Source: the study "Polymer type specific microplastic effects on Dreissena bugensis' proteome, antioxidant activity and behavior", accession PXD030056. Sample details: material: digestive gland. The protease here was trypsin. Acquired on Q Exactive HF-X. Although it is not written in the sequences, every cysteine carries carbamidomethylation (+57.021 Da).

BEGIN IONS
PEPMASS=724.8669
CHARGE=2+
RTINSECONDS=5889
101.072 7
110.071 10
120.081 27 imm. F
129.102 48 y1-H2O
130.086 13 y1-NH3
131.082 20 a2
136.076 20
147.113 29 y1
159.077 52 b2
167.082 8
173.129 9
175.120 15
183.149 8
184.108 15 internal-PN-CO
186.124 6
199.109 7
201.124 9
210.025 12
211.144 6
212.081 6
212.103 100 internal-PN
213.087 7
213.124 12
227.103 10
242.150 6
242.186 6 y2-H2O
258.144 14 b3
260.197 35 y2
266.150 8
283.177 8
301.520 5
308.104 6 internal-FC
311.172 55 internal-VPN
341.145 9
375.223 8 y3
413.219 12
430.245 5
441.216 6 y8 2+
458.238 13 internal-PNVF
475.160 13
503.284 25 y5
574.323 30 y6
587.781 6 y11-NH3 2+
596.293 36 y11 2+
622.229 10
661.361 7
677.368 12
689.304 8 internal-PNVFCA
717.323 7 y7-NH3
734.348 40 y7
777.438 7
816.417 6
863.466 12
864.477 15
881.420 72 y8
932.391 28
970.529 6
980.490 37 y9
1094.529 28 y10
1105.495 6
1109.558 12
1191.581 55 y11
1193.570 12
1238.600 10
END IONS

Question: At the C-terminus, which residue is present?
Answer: It is lysine (K).

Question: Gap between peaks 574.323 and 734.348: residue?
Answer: The residue matching the gap of 160.025 is cysteine (C) with carbamidomethylation, residue mass 160.031.

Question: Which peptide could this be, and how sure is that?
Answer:
* SAVPNVFCAGADLK, probability 0.99

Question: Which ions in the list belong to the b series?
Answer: b2 and b3.

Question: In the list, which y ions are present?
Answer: y1, y2, y3, y5, y6, y7, y8, y9, y10 and y11.